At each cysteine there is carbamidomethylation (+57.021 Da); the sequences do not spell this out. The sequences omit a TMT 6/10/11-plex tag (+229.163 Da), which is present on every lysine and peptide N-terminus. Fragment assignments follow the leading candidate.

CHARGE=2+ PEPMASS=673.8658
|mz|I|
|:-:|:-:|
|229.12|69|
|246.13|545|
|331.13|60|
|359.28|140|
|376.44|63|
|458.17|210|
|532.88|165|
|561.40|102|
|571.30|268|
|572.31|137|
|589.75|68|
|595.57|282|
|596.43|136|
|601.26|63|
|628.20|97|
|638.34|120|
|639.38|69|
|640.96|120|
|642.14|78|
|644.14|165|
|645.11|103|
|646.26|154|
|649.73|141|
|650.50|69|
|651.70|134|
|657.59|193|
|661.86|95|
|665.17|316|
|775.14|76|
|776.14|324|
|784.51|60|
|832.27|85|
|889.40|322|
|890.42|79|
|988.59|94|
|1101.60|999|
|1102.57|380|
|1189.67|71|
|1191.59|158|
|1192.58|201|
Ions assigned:
- y(2) +AR, 246.13
- y(8), 776.14
- y(9) +L, 889.40
- y(10) +V, 988.59
- b(1) +E, 359.28
- b(3) +VL, 571.30
- b(4) +G, 628.20
- b(6) +FG, 832.27
- b(9) +GPD, 1101.60
- y(2)-NH3, 229.12
- a(1), 331.13
- y(4) or b(2), 458.17
- p-H2O^2, 665.17
- y(9)+i, 890.42
- b(9)+i, 1102.57
Sequences that fit: {"EVLGFGGPDAR": "99%"}
Share of listed intensity explained: 57%
Cleavages seen: 6 of 10
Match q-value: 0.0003
Organism: Homo sapiens
Precursor neutral mass: 1345.717 Da

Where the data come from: The sample material stems from Homo sapiens. The study maps proteins near the angiotensin II type 1 receptor (AT1R) after stimulation with six ligands of different bias (full agonist, partial agonist, G protein-biased and beta-arrestin-biased agonists) at 90 s, 10 min and 60 min, using APEX peroxidase proximity labeling in receptor-overexpressing cells. Biotinylated proteins were enriched and quantified by multiplexed TMT proteomics, with four independent experiments per time point. Sample details: material: cells (streptavidin-enriched proximity-labeled proteins); genotype: doxycycline-inducible AT1R-APEX overexpression; extract: biotin-streptavidin enrichment; method: TMT multiplexed labeling, Orbitrap. Proteolysis: trypsin. The fragments were produced by CID. Expect fragment mass errors of up to 0.5 m/z.